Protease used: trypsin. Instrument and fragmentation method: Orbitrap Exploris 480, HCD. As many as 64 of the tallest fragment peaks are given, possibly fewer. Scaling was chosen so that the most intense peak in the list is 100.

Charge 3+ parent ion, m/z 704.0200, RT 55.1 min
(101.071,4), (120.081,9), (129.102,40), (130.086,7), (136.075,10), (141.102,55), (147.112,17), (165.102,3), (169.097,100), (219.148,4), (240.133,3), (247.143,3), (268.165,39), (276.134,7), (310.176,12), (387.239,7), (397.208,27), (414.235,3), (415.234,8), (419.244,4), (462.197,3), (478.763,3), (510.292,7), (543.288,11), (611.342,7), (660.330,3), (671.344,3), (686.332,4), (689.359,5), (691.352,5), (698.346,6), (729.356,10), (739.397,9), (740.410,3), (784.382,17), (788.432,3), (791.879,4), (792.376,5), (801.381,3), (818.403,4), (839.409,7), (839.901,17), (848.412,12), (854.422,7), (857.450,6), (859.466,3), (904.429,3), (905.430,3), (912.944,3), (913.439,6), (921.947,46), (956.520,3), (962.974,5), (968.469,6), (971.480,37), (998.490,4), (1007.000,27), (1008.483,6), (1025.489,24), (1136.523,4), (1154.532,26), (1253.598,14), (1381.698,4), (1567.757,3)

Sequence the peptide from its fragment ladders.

Precursor: m/z 704.0200; charge: 3+; neutral mass: 2109.038 Da.

Take water plus a proton (19.018) as the start and read the y series from the C-terminus:
y1 147.112: +128.094 = K
y2 310.176: +163.064 = Y
y3 397.208: +87.032 = S
y4 510.292: +113.084 = L/I
y5 611.342: +101.050 = T
y6 739.397: +128.055 = Q
y7 854.422: +115.025 = D
y8 968.469: +114.047 = N
y9 1025.489: +57.020 = G
y10 1154.532: +129.043 = E
y11 1253.598: +99.066 = V
y12 1381.698: +128.100 = K
y14 1567.757: +186.059 = tentatively A + D, or E + G, order unknown
Last y -> MH+ (whole peptide): 542.29 = a gap, not read here

Beginning at a proton (1.007), read the b ions from the N-terminus:
b2 169.097: +168.090 = tentatively A + P, order unknown
b3 268.165: +99.068 = V
b4 415.234: +147.069 = F
b5 543.288: +128.054 = Q
b? 729.356: +186.068 = tentatively W, or A + D, or E + G, order unknown
b? 857.450: +128.094 = K
b? 956.520: +99.070 = V

From these steps alone: [168.090 Da]VFQ[186.068 Da]KVEGNDQTLSYK. Mass does not tell L from I, so L stands for either.

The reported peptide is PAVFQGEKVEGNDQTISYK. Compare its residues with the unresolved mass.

- PA: calculated 168.090, observed 168.090
- GE: calculated 186.064, observed 186.068
The peptide's calculated mass is 2109.038 Da.

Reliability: 0.99
Identified fragments: {"101.07": "immonium Q", "120.08": "immonium F", "129.10": "y1-H2O", "130.09": "y1-NH3", "136.08": "immonium Y", "141.10": "a2", "147.11": "y1", "169.10": "b2", "219.15": "internal VF-CO", "247.14": "internal VF", "268.17": "b3", "276.13": "internal FQ", "310.18": "y2", "387.24": "a4", "397.21": "y3", "414.24": "internal GEKV", "415.23": "b4", "462.20": "internal FQGE", "478.76": "b9^2", "510.29": "y4", "543.29": "b5", "611.34": "y5", "686.33": "b13^2", "691.35": "y12^2", "698.35": "parent-NH3^3", "729.36": "b7", "739.40": "y6", "784.38": "y14^2", "791.88": "b15-H2O^2", "792.38": "b15-NH3^2", "839.41": "y15-H2O^2", "839.90": "y15-NH3^2", "848.41": "y15^2", "854.42": "y7", "857.45": "b8", "912.94": "y16-H2O^2", "913.44": "y16-NH3^2", "921.95": "y16^2", "956.52": "b9", "962.97": "y17-NH3^2", "968.47": "y8", "971.48": "y17^2", "998.49": "y18-NH3^2", "1007.00": "y18^2", "1025.49": "y9", "1136.52": "y10-H2O", "1154.53": "y10", "1253.60": "y11", "1381.70": "y12", "1567.76": "y14"}